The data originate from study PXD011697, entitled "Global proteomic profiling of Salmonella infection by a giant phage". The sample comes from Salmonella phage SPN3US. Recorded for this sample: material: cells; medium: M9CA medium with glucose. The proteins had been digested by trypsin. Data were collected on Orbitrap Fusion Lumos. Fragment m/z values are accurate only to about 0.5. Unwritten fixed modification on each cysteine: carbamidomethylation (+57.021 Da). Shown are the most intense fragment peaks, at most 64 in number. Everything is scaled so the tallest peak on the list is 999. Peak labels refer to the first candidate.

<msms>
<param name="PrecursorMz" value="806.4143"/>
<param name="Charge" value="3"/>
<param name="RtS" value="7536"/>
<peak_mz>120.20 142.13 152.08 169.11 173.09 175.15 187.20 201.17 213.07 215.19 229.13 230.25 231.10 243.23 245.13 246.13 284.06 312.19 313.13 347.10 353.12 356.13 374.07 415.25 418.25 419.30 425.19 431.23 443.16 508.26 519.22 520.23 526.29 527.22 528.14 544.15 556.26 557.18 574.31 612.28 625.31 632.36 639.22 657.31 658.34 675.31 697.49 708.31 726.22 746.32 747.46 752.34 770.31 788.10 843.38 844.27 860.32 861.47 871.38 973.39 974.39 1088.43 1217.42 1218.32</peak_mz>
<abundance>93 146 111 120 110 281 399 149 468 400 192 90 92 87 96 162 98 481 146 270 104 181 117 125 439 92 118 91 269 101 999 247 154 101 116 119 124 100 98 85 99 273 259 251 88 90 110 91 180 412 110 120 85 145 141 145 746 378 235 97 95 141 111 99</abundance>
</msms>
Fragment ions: 175.15 [y1+] | 246.13 [y2+] | 347.10 [y3+] | 418.25 [y4+] | 519.22 [y5+] | 632.36 [y6+] | 746.32 [y7+] | 860.32 [y8+] | 973.39 [y9+] | 1088.43 [y10+] | 215.19 [b2+] | 312.19 [b3+] | 526.29 [b5+] | 657.31 [b6+] | 770.31 [b7+] | 871.38 [b8+] | 229.13 [y2-NH3+] | 508.26 [b5-H2O+] | 752.34 [b7-H2O+] | 187.20 [a2+] | 419.30 [y4+ isotope] | 520.23 [y5+ isotope] | 658.34 [b6+ isotope] | 747.46 [y7+ isotope] | 861.47 [y8+ isotope]
Match: LTPDVMLTSIEEDINNLTATAR, 0.99
Chemical formula: C102H173N27O38S; Calculated mass: 2416.2156 Da; Mass error: +2.3 ppm; Cleavages seen: 16 of 21; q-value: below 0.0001; From protein: Uncharacterized protein (SPN3US_0028, G5DEC1); Location: 69-90; Species: Salmonella phage; Neutral mass: 2416.221 Da